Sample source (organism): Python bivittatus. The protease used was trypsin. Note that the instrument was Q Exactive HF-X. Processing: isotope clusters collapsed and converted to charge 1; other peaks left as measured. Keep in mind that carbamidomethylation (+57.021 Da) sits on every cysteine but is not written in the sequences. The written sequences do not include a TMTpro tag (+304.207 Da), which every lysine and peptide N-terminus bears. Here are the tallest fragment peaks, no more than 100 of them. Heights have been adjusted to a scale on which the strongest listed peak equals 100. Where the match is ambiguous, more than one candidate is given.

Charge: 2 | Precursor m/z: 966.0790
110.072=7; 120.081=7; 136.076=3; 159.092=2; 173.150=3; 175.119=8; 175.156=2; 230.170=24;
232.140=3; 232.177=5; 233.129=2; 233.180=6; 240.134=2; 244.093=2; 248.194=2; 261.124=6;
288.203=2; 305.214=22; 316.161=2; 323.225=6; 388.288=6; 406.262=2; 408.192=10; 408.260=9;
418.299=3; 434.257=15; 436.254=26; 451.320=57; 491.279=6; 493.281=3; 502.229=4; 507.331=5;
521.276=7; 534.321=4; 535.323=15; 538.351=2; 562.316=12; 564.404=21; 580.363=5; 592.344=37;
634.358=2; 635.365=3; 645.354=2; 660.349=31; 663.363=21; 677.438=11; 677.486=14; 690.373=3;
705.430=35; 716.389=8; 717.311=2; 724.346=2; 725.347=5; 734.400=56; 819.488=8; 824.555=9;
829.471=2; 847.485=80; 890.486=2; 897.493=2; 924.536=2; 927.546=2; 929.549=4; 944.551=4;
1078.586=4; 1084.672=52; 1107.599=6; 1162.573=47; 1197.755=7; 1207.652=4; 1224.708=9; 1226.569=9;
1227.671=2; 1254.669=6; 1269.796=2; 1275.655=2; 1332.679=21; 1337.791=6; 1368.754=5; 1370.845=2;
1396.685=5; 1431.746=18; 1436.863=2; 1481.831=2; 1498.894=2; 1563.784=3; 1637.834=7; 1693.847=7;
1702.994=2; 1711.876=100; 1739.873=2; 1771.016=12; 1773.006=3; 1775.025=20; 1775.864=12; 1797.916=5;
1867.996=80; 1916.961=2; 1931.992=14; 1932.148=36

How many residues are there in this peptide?
Residues: 12.

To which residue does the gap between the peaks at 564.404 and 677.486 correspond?
The step is 113.082; leucine or isoleucine (L/I) has residue mass 113.084 and matches it.

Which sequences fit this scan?
EGATALPYFLIK
Reliability: secure, 99%

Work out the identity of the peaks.
b6 847.485; y1 451.320; b5 734.400; y6 1084.672; tag ion 305.214; b4 663.363; y2 564.404; b1 434.257; y3 677.486; b3 562.316; internal PYF 408.192; y4 824.555; b5-18 716.389; a6 819.488; y7 1197.755; internal LPYF 521.276; immonium F 120.081; b2 491.279; b8 1107.599; b9 1254.669; a3 534.321; immonium Y 136.076; a4 635.365; a1 406.262; b4-18 645.354; internal PYFLI 634.358; b6-18 829.471

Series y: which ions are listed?
y1, y2, y3, y4, y6 and y7.

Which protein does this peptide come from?
Ubiquitin-like modifier-activating enzyme ATG7 (ATG7, A0A9F2R2N2), residues 197 to 208.

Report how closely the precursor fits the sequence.
Against the calculated m/z of 966.0785, the error is +0.5 ppm.

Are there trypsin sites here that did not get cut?
No, none.